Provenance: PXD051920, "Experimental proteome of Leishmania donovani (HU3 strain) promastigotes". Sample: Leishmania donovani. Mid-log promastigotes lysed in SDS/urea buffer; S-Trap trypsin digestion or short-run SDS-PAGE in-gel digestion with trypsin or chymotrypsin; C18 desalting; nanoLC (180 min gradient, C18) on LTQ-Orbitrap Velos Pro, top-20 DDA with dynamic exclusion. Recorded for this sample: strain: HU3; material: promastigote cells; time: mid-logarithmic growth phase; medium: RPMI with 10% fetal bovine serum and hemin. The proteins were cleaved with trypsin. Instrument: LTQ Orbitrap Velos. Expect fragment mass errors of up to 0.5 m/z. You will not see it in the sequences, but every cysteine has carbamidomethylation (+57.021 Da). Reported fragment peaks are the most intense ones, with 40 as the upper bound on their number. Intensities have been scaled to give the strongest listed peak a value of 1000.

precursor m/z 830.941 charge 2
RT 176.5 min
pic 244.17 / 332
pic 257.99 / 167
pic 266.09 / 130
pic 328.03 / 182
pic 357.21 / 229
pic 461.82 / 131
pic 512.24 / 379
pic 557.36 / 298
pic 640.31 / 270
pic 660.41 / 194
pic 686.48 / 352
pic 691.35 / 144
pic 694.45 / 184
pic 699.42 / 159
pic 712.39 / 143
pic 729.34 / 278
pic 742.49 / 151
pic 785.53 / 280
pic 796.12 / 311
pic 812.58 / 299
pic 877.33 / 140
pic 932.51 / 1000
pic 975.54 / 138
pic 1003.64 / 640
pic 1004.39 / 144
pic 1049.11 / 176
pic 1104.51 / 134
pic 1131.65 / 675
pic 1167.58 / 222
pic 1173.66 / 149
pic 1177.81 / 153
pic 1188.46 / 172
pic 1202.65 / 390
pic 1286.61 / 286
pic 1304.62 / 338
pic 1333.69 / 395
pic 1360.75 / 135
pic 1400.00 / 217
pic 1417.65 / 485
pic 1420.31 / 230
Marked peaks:
* 244.17 = y2+
* 328.03 = b3+
* 357.21 = y3+
* 512.24 = b5-H2O+
* 557.36 = y5+
* 640.31 = b6-H2O+
* 686.48 = y6+
* 712.39 = b7-NH3+
* 729.34 = b7+
* 785.53 = y7+
* 932.51 = y8+
* 975.54 = b9+
* 1003.64 = y9+
* 1104.51 = b10+
* 1131.65 = y10+
* 1202.65 = y11+
* 1286.61 = b12-H2O+
* 1304.62 = b12+
* 1333.69 = y12+
* 1417.65 = b13+
Peptide matches:
* TPEMAQAFVESLIPK: 99%
Chemical formula: C75H121N17O23S | Monoisotopic mass: 1659.8542 Da | Backbone bonds with an ion: 10 of 14 | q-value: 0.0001 | Observed mass: 1659.867 Da